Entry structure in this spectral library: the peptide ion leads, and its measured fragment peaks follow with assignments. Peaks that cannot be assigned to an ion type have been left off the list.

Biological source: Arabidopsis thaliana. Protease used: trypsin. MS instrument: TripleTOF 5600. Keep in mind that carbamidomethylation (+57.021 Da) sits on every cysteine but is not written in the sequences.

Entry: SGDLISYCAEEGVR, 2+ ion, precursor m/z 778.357
pico 260.09 intens. 35 b3
pico 345.18 intens. 11 a4
pico 355.17 intens. 6 b4-H2O
pico 373.18 intens. 25 b4
pico 486.26 intens. 12 b5
pico 589.29 intens. 12 y5
pico 660.33 intens. 9 y6
pico 820.36 intens. 13 y7
pico 983.43 intens. 19 y8
pico 1070.44 intens. 100 y9
pico 1183.54 intens. 36 y10
Est. probability: 0.99

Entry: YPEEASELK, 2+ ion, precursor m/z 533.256
pico 233.13 intens. 7 a2
pico 261.12 intens. 8 b2
pico 547.30 intens. 13 y5
pico 676.35 intens. 24 y6
pico 787.38 intens. 7 y7-H2O
pico 805.40 intens. 41 y7
pico 902.44 intens. 100 y8
pico 1065.51 intens. 55 precursor
Est. probability: 0.99

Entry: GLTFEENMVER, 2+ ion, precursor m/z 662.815
pico 244.16 intens. 24 a3
pico 254.15 intens. 19 b3-H2O
pico 272.16 intens. 16 b3
pico 304.16 intens. 20 y2
pico 403.23 intens. 16 y3
pico 648.32 intens. 55 y5
pico 777.34 intens. 50 y6
pico 906.39 intens. 100 y7
pico 1053.46 intens. 73 y8
pico 1154.53 intens. 16 y9
Est. probability: 0.99